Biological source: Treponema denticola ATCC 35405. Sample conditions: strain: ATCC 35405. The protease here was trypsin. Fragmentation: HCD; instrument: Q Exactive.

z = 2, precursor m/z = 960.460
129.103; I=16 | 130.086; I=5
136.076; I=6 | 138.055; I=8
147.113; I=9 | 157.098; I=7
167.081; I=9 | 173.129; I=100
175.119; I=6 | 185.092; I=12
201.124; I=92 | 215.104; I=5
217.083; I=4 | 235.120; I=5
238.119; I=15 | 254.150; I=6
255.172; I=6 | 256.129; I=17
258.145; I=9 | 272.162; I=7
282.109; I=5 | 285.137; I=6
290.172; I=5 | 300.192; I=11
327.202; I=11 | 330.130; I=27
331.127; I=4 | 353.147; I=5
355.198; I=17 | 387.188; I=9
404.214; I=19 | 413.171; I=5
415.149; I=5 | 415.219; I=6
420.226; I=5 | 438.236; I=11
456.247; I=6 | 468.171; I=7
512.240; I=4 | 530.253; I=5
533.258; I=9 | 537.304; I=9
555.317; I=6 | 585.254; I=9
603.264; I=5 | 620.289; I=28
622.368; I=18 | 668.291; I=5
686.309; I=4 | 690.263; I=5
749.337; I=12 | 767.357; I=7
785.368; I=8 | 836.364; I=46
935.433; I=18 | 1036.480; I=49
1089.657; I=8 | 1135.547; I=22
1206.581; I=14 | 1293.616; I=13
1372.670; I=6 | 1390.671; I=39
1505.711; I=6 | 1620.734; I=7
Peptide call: SLVDDPSAVTVSESENE(+14.02)K
Conf.: fairly confident
Modifications: methylation on E17
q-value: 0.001
Species: Treponema denticola
Fragment matches:
  173.129 a2
  201.124 b2
  1036.480 y9
  836.364 y7
  1390.671 y13
  620.289 y5
  330.130 internal VDD
  1135.547 y10
  404.214 y3
  935.433 y8
  355.198 internal PSAV
  256.129 internal PSA
  129.103 y1-H2O
  238.119 internal PSA-H2O
  1206.581 y11
  1293.616 y12
  185.092 internal PS
  749.337 y6
  300.192 b3
  147.113 y1
  387.188 y3-NH3
  167.081 internal PS-H2O
  258.145 internal SAV
  533.258 y4
  785.368 b8
  272.162 y2-H2O
  1620.734 y15
  157.098 internal PS-CO
  767.357 b8-H2O
  415.219 b4
  1372.670 y13-H2O
  1505.711 y14
  456.247 internal PSAVT
  555.317 internal PSAVTV
  215.104 internal VD
  290.172 y2
  415.149 internal DDPS
  603.264 y5-NH3
  130.086 y1-NH3
  217.083 internal SE
  512.240 b5-H2O
  331.127 internal SEN